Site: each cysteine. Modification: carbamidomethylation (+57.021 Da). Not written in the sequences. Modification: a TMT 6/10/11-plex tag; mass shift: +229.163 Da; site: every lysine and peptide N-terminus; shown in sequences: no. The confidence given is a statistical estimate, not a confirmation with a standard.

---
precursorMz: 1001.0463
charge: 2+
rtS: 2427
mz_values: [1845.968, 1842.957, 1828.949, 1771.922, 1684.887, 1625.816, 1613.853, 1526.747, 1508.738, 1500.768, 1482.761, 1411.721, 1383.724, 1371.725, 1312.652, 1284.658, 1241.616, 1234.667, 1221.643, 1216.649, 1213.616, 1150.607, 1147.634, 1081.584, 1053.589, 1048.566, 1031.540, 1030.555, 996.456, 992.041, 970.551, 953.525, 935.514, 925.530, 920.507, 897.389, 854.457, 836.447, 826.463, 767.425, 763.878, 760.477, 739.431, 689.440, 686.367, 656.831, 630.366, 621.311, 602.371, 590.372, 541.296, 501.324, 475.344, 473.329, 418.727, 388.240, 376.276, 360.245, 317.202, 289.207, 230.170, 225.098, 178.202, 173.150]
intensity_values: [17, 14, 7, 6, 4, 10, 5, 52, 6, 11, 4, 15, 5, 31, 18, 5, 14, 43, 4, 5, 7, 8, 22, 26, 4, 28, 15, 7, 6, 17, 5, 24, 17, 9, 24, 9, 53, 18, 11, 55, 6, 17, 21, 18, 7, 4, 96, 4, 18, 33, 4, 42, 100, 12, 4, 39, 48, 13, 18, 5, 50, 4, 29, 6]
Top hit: SALEHSVQCAVDVK
P(correct): 0.99
Theoretical neutral mass: 2000.0767 Da | Precursor error: +0.7 ppm | Cleavages seen: 13 of 13 | Protein's organism: Mus musculus | Precursor neutral mass: 2000.078 Da | Residues whose order the peaks leave open: none
Ion assignments: 225.10 = int(HS), 230.17 = cleaved tag, 289.21 = a1, 317.20 = b1, 360.25 = a2, 376.28 = y1, 388.24 = b2, 473.33 = a3, 475.34 = y2, 501.32 = b3, 541.30 = b8^2+, 590.37 = y3, 602.37 = a4, 621.31 = b9^2+, 630.37 = b4, 656.83 = b10^2+, 686.37 = y10^2+, 689.44 = y4, 739.43 = a5, 760.48 = y5, 763.88 = b12^2+, 767.43 = b5, 826.46 = a6, 836.45 = b6-H2O, 854.46 = b6, 920.51 = y6, 925.53 = a7, 935.51 = b7-H2O, 953.53 = b7, 992.04 = precursor-H2O^2+, 1030.56 = y7-H2O, 1031.54 = y7-NH3, 1048.57 = y7, 1053.59 = a8, 1081.58 = b8, 1147.63 = y8, 1213.62 = a9, 1216.65 = y9-H2O, 1234.67 = y9, 1241.62 = b9, 1284.66 = a10, 1312.65 = b10, 1371.73 = y10, 1383.72 = a11, 1411.72 = b11, 1482.76 = y11-H2O, 1500.77 = y11, 1508.74 = b12-H2O, 1526.75 = b12, 1613.85 = y12, 1625.82 = b13, 1684.89 = y13

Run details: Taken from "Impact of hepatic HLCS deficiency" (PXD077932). Sample origin: Mus musculus. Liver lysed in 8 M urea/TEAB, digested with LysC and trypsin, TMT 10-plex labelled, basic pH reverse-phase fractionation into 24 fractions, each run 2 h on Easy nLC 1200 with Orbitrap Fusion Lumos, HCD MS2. Sample details: run type: fraction series; material: liver; genotype: Hlcs floxed; time: 24 h fasted; tmt mix: eGFP-injected control and iCre-injected Hlcs liver knockout; fraction: 2. The peptides come from proteins digested with trypsin. The instrument in this experiment was Orbitrap Fusion Lumos; ions were fragmented by HCD.